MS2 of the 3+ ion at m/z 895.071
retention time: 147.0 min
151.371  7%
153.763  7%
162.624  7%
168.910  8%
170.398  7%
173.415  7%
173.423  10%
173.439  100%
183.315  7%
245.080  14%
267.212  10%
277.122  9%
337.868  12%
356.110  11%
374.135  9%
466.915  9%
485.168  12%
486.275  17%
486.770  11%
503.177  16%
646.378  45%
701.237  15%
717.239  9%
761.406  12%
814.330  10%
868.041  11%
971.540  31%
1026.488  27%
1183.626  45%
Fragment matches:
| m/z | ion |
|---|---|
| 646.378 | y_6 |
| 761.406 | y_7 +D |
| 971.540 | y_9 +PI |
| 486.275 | y_9²⁺ |
| 1183.626 | y_11 +PD |
| 1026.488 | y_19²⁺ |
| 374.135 | b_3 +(-17.03)-QFD |
| 503.177 | b_4 +E |
| 485.168 | b_4-H2O |
| 701.237 | b_6-H2O |
| 814.330 | b_7-H2O |
| 245.080 | int DE |
Peptide: (-17.03)-QFDEESLESFSSMPDPIDPTTVTK
Est. probability: 90%
Not ruled out: none close
Modifications: cyclisation to pyroglutamate on the N-terminus
Bond coverage: 7 of 23
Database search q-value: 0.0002
Neutral mass: 2682.191 Da

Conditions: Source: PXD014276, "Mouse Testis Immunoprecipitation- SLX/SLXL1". This sample is of Mus musculus origin. Sample conditions: material: testis lysate; treatment: SLX/SLXL1 antibody immunoprecipitation. The proteins underwent trypsin digestion. Fragmented by HCD.